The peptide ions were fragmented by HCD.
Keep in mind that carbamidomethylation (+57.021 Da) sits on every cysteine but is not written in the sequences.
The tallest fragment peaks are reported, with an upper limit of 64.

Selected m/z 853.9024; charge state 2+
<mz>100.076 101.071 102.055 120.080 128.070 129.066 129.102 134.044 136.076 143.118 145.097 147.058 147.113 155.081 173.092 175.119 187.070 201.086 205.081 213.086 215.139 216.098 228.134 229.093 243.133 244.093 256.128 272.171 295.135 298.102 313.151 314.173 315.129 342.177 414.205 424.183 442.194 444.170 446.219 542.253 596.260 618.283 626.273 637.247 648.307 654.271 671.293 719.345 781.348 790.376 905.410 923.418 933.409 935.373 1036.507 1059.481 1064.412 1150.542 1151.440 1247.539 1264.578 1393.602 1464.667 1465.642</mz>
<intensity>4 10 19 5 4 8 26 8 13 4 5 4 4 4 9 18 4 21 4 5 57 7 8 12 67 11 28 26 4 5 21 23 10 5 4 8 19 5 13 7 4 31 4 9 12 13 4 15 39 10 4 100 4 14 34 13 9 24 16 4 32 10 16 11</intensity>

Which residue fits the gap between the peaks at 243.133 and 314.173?
For a gap of 71.040, the match is alanine (A), with residue mass 71.037.

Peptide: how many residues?
Its length is 15 residues.

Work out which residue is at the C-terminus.
It is aspartate (D).

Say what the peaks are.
{"y8": 923.42, "b2": 243.13, "a2": 215.14, "y6": 781.35, "y9": 1036.51, "y11": 1264.58, "y5": 618.28, "y10": 1150.54, "b3": 314.17, "int. EA": 201.09, "E immonium": 102.06, "y13": 1464.67, "Y immonium": 136.08, "b6-NH3": 654.27, "int. NN": 229.09, "int. EN": 244.09, "int. AEN": 315.13, "Q immonium": 101.07, "int. EA-CO": 173.09, "y1": 134.04, "int. NL": 228.13, "int. EN-CO": 216.10, "y4-H2O": 444.17, "int. NNL": 342.18, "y8-H2O": 905.41, "y2": 205.08, "b6": 671.29, "y2-H2O": 187.07, "int. RQE": 414.21}

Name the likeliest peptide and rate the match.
{"LEAENNLAAYRQEAD": 0.99}

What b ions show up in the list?
b2, b3 and b6.

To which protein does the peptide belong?
Glial fibrillary acidic protein (GFAP, P14136), residues 163 to 177.

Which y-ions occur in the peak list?
y1, y2, y5, y6, y8, y9, y10, y11 and y13.

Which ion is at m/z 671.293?
m/z: 671.293 | Ion: b6 | Description: the first 6 residues (LEAENN), charge 1+